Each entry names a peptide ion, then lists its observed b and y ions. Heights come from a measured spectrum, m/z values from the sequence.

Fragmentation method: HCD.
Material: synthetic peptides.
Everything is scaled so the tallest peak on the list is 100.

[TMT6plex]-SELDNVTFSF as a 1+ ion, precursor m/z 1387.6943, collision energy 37
m/z 253.118 intensiteit 1 <y2>
m/z 317.202 intensiteit 14 <b1>
m/z 446.245 intensiteit 42 <b2>
m/z 559.329 intensiteit 15 <b3>
m/z 674.356 intensiteit 100 <b4>
m/z 788.399 intensiteit 74 <b5>
m/z 887.467 intensiteit 21 <b6>
m/z 988.515 intensiteit 8 <b7>
m/z 1135.583 intensiteit 2 <b8>

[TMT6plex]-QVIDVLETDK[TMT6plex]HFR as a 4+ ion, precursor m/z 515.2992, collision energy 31
m/z 175.119 intensiteit 6 <y1>
m/z 322.187 intensiteit 2 <y2>
m/z 344.864 intensiteit 2 <y6+++>
m/z 358.229 intensiteit 21 <b1>
m/z 387.879 intensiteit 2 <y7+++>
m/z 408.756 intensiteit 25 <y4++>
m/z 425.573 intensiteit 9 <y8+++>
m/z 457.297 intensiteit 61 <b2>
m/z 458.596 intensiteit 2 <y9+++>
m/z 459.246 intensiteit 2 <y3>
m/z 466.269 intensiteit 6 <y5++>
m/z 516.793 intensiteit 47 <y6++>
m/z 570.381 intensiteit 9 <b3>
m/z 581.314 intensiteit 100 <y7++>
m/z 637.856 intensiteit 90 <y8++>
m/z 685.408 intensiteit 70 <b4>
m/z 687.391 intensiteit 27 <y9++>
m/z 744.904 intensiteit 64 <y10++>
m/z 784.477 intensiteit 28 <b5>
m/z 801.446 intensiteit 4 <y11++>
m/z 897.561 intensiteit 2 <b6>

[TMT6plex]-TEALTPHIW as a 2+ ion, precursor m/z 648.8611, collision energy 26
m/z 205.097 intensiteit 2 <y1>
m/z 318.181 intensiteit 6 <y2>
m/z 455.240 intensiteit 2 <y3>
m/z 490.274 intensiteit 100 <b7++>
m/z 531.298 intensiteit 3 <b3>
m/z 546.816 intensiteit 38 <b8++>
m/z 552.293 intensiteit 11 <y4>
m/z 644.382 intensiteit 8 <b4>
m/z 745.429 intensiteit 38 <b5>
m/z 979.541 intensiteit 10 <b7>

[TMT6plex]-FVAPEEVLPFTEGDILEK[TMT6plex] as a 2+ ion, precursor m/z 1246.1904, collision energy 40
m/z 376.276 intensiteit 40 <y1>
m/z 377.239 intensiteit 96 <b1>
m/z 476.307 intensiteit 100 <b2>
m/z 505.318 intensiteit 25 <y2>
m/z 547.344 intensiteit 89 <b3>
m/z 618.402 intensiteit 26 <y3>
m/z 644.397 intensiteit 2 <b4>
m/z 731.486 intensiteit 30 <y4>
m/z 773.440 intensiteit 16 <b5>
m/z 846.513 intensiteit 6 <y5>
m/z 902.482 intensiteit 56 <b6>
m/z 903.535 intensiteit 26 <y6>
m/z 1001.551 intensiteit 34 <b7>
m/z 1032.578 intensiteit 8 <y7>
m/z 1114.635 intensiteit 21 <b8>
m/z 1133.625 intensiteit 11 <y8>
m/z 1280.694 intensiteit 4 <y9>
m/z 1358.756 intensiteit 1 <b10>
m/z 1377.746 intensiteit 40 <y10>
m/z 1490.830 intensiteit 8 <y11>
m/z 1589.899 intensiteit 2 <y12>
m/z 1718.941 intensiteit 1 <y13>
m/z 1760.894 intensiteit 2 <b14>
m/z 1945.037 intensiteit 3 <y15>

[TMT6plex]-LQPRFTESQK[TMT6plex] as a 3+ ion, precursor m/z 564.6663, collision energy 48
m/z 343.254 intensiteit 73 <b1>
m/z 362.737 intensiteit 10 <b4++>
m/z 376.276 intensiteit 46 <y1>
m/z 471.313 intensiteit 100 <b2>
m/z 486.795 intensiteit 2 <b6++>
m/z 504.334 intensiteit 12 <y2>
m/z 551.316 intensiteit 5 <b7++>
m/z 568.366 intensiteit 5 <b3>
m/z 591.366 intensiteit 23 <y3>
m/z 611.343 intensiteit 3 <y8++>
m/z 658.862 intensiteit 2 <b9++>
m/z 720.409 intensiteit 9 <y4>
m/z 821.457 intensiteit 6 <y5>
m/z 968.525 intensiteit 6 <y6>

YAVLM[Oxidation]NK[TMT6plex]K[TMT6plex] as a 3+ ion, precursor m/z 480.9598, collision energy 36
m/z 235.108 intensiteit 100 <b2>
m/z 334.176 intensiteit 14 <b3>
m/z 367.270 intensiteit 15 <y2++>
m/z 376.276 intensiteit 39 <y1>
m/z 424.292 intensiteit 79 <y3++>
m/z 497.810 intensiteit 77 <y4++>
m/z 554.352 intensiteit 67 <y5++>
m/z 603.886 intensiteit 30 <y6++>
m/z 639.404 intensiteit 15 <y7++>
m/z 847.577 intensiteit 2 <y3>

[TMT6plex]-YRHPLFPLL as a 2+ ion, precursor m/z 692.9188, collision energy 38
m/z 132.102 intensiteit 2 <y1>
m/z 245.186 intensiteit 22 <y2>
m/z 342.239 intensiteit 50 <y3>
m/z 392.227 intensiteit 28 <b4++>
m/z 393.234 intensiteit 6 <b1>
m/z 448.769 intensiteit 89 <b5++>
m/z 489.307 intensiteit 15 <y4>
m/z 522.303 intensiteit 100 <b6++>
m/z 549.335 intensiteit 36 <b2>
m/z 570.829 intensiteit 64 <b7++>
m/z 627.371 intensiteit 30 <b8++>
m/z 686.394 intensiteit 22 <b3>
m/z 699.444 intensiteit 4 <y6>
m/z 783.446 intensiteit 3 <b4>
m/z 836.503 intensiteit 1 <y7>
m/z 896.530 intensiteit 21 <b5>
m/z 992.604 intensiteit 3 <y8>
m/z 1043.599 intensiteit 33 <b6>

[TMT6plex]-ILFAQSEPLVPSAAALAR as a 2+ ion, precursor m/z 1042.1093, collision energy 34
m/z 175.119 intensiteit 16 <y1>
m/z 246.156 intensiteit 4 <y2>
m/z 343.254 intensiteit 79 <b1>
m/z 359.240 intensiteit 3 <y3>
m/z 430.277 intensiteit 5 <y4>
m/z 456.338 intensiteit 74 <b2>
m/z 501.314 intensiteit 4 <y5>
m/z 572.352 intensiteit 2 <y6>
m/z 603.407 intensiteit 61 <b3>
m/z 659.383 intensiteit 3 <y7>
m/z 674.444 intensiteit 47 <b4>
m/z 756.436 intensiteit 72 <y8>
m/z 802.502 intensiteit 37 <b5>
m/z 855.505 intensiteit 9 <y9>
m/z 889.534 intensiteit 20 <b6>
m/z 968.589 intensiteit 3 <y10>
m/z 1018.577 intensiteit 62 <b7>
m/z 1065.641 intensiteit 100 <y11>
m/z 1115.630 intensiteit 4 <b8>
m/z 1194.684 intensiteit 16 <y12>
m/z 1228.714 intensiteit 13 <b9>
m/z 1281.716 intensiteit 30 <y13>
m/z 1327.782 intensiteit 24 <b10>
m/z 1409.775 intensiteit 15 <y14>
m/z 1480.812 intensiteit 17 <y15>
m/z 1627.880 intensiteit 12 <y16>
m/z 1740.964 intensiteit 9 <y17>

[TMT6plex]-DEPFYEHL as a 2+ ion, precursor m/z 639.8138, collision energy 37
m/z 269.161 intensiteit 98 <y2>
m/z 345.197 intensiteit 28 <b1>
m/z 398.203 intensiteit 9 <y3>
m/z 474.240 intensiteit 69 <b2>
m/z 561.267 intensiteit 5 <y4>
m/z 571.292 intensiteit 22 <b3>
m/z 574.267 intensiteit 27 <b7++>
m/z 708.335 intensiteit 5 <y5>
m/z 718.361 intensiteit 100 <b4>
m/z 805.388 intensiteit 5 <y6>
m/z 881.424 intensiteit 58 <b5>
m/z 1010.467 intensiteit 85 <b6>

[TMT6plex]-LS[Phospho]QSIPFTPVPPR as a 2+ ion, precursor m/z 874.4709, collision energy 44
m/z 175.119 intensiteit 84 <y1>
m/z 272.172 intensiteit 21 <y2>
m/z 343.254 intensiteit 71 <b1>
m/z 369.224 intensiteit 100 <y3>
m/z 468.293 intensiteit 5 <y4>
m/z 510.253 intensiteit 3 <b2>
m/z 565.346 intensiteit 38 <y5>
m/z 666.393 intensiteit 10 <y6>
m/z 813.462 intensiteit 3 <y7>
m/z 910.515 intensiteit 51 <y8>
m/z 1023.599 intensiteit 9 <y9>
m/z 1110.631 intensiteit 8 <y10>
m/z 1238.689 intensiteit 6 <y11>

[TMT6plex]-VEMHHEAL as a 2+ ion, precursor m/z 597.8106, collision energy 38
m/z 132.102 intensiteit 4 <y1>
m/z 203.139 intensiteit 1 <y2>
m/z 329.239 intensiteit 6 <b1>
m/z 363.694 intensiteit 6 <b4++>
m/z 432.223 intensiteit 38 <b5++>
m/z 458.281 intensiteit 25 <b2>
m/z 469.241 intensiteit 12 <y4>
m/z 496.745 intensiteit 54 <b6++>
m/z 532.263 intensiteit 19 <b7++>
m/z 589.322 intensiteit 50 <b3>
m/z 726.381 intensiteit 100 <b4>
m/z 863.440 intensiteit 2 <b5>